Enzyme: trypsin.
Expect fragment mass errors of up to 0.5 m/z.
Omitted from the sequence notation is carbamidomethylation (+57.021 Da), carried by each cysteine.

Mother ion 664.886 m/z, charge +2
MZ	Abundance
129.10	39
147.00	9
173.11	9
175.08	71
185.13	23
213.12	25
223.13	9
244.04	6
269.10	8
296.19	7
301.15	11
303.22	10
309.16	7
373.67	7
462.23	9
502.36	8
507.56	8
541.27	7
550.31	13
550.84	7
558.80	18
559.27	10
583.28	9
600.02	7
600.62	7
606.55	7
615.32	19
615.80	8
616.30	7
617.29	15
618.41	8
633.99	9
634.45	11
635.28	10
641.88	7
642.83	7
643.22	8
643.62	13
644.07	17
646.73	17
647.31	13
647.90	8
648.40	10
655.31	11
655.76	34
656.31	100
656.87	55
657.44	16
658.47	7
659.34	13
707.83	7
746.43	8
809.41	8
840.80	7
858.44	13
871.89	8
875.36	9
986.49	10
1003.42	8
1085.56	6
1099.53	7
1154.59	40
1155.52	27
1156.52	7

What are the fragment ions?
175.08 = y1 +R | 303.22 = y2 +K | 617.29 = y5 +GTR | 746.43 = y6 +E | 373.67 = y6^2+ | 875.36 = y7 +E | 1003.42 = y8 +Q | 502.36 = y8^2+ | 558.80 = y9^2+ +L | 615.32 = y10^2+ +L | 213.12 = b2 +VL | 583.28 = b5 +LQE | 1154.59 = b10 | 858.44 = y7-NH3 | 986.49 = y8-NH3 | 1099.53 = y9-NH3 | 185.13 = a2 | 656.31 = prec-H2O^2+ | 656.87 = prec-NH3^2+ | 1155.52 = b10 iso1

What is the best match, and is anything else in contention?
VLLQEEGTRKR
Confidence: 99%
Competing matches: none

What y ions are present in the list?
y1, y2, y5, y6, y7, y8, y9 and y10.

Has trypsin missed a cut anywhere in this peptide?
2 found, after R9 and K10.

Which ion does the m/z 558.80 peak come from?
The peak at m/z 558.80 is y9^2+: the last 9 residues (LQEEGTRKR), charge 2+.

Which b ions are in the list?
b2, b5 and b10.